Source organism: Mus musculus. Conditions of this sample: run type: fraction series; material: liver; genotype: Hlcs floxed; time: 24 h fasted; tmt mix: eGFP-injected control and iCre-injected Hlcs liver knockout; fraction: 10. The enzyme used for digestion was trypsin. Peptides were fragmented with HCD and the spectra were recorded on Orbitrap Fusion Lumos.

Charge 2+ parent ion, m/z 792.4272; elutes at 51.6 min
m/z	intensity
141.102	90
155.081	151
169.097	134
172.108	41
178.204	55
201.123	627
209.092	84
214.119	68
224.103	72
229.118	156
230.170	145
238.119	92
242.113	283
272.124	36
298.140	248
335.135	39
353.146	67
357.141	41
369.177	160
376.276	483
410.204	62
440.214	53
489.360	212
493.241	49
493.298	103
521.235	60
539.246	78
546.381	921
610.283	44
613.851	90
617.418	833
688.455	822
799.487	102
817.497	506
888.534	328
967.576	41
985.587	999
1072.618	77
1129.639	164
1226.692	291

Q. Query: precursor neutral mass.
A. The m/z less the proton mass (1.00728), all multiplied by 2, is 1582.840 Da.

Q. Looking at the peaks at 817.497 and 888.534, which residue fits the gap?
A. The gap equals 71.037 and corresponds to alanine (A), which has a residue mass of 71.037.

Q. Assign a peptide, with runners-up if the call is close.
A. DIEPGSPAEAAGLK[+229.1629]
Confidence: 99%
Next best: none close

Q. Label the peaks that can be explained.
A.
y(1)	376.276
y(2)	489.360
y(3)	546.381
y(4)	617.418
y(5)	688.455
y(6)	817.497
y(7)	888.534
y(8)	985.587
y(8) 2+	493.298
y(9)	1072.618
y(10)	1129.639
y(11)	1226.692
y(11) 2+	613.851
b(2)	229.118
y(6)-H2O	799.487
y(8)-H2O	967.576
a(2)	201.123
int(PA-CO)	141.102
int(PG)	155.081
int(PA)	169.097
int(PGS-H2O)	224.103
int(PGS)	242.113
int(AEA)	272.124
int(PAE)	298.140
int(PAEA)	369.177
int(PGSPA)	410.204
int(PAEAA)	440.214
int(PGSPAE)	539.246
whole tag	230.170

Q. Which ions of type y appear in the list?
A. y1, y2, y3, y4, y5, y6, y7, y8, y9, y10 and y11.

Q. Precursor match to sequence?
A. Error -0.4 ppm vs. calculated m/z 792.4275.